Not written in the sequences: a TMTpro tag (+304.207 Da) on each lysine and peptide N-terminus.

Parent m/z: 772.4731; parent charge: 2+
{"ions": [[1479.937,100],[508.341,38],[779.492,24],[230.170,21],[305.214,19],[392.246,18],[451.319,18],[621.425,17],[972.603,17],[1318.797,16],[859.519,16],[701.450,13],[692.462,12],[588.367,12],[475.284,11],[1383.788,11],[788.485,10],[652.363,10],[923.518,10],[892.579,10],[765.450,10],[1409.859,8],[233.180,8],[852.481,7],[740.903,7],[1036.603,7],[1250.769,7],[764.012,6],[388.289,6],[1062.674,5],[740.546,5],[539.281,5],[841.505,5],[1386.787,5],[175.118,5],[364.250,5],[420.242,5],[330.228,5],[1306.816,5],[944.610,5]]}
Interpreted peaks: 451.32 is y1 | 508.34 is y2 | 621.43 is y3 | 692.46 is y4 | 779.49 is y5 | 892.58 is y6 | 392.25 is b1 | 539.28 is b2 | 652.36 is b3 | 765.45 is b4 | 852.48 is b5 | 923.52 is b6 | 1036.60 is b7 | 475.28 is b2-CH4SO | 588.37 is b3-CH4SO | 701.45 is b4-CH4SO | 788.49 is b5-CH4SO | 859.52 is b6-CH4SO | 972.60 is b7-CH4SO | 364.25 is a1 | 305.21 is whole tag
Ranking:
1. SM[Oxidation]LLSAIGK - very high
Chemical formula: C56[13C]14H124N12[15N]4O19S
Monoisotopic mass: 1542.9300 Da
Matched intensity: 55%
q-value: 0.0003
Protein's organism: Mus musculus
Stretches of unproven order: none

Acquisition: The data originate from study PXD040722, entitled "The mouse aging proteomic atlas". Sample origin: Mus musculus. Protease: trypsin. The experiment used Orbitrap Fusion Lumos as its mass spectrometer.